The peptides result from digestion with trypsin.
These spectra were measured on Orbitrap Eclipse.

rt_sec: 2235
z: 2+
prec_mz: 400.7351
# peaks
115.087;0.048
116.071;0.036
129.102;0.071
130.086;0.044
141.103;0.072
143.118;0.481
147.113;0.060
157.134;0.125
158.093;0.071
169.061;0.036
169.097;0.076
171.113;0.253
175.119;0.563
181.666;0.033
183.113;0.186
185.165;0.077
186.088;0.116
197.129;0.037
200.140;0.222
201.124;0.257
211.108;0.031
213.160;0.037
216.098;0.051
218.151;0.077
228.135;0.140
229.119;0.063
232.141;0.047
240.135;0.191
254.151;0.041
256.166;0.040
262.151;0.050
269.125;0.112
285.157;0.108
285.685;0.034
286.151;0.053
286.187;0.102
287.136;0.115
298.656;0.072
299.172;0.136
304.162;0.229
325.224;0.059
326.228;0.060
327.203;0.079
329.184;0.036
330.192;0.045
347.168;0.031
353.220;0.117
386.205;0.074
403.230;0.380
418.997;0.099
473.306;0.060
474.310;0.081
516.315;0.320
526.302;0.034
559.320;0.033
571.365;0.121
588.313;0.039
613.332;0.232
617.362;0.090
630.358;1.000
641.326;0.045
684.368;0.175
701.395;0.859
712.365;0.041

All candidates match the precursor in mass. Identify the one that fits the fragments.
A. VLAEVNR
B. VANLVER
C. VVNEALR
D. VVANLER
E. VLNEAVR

B, sequence VANLVER.

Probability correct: 0.99
Peak assignments: y(1) (175.119); y(2) (304.162); y(3) (403.230); y(4) (516.315); y(5) (630.358); y(6) (701.395); b(2) (171.113); b(3) (285.157); y(1)-NH3 (158.093); y(2)-H2O (286.151); y(2)-NH3 (287.136); y(3)-NH3 (386.205); y(5)-NH3 (613.332); y(6)-NH3 (684.368); a(2) (143.118); internal LV-CO (185.165); internal AN (186.088); internal NL-CO (200.140); internal VE-CO (201.124); internal VE-H2O (211.108); internal LV (213.160); internal NL (228.135); internal VE (229.119); internal ANL (299.172); internal NLV (327.203)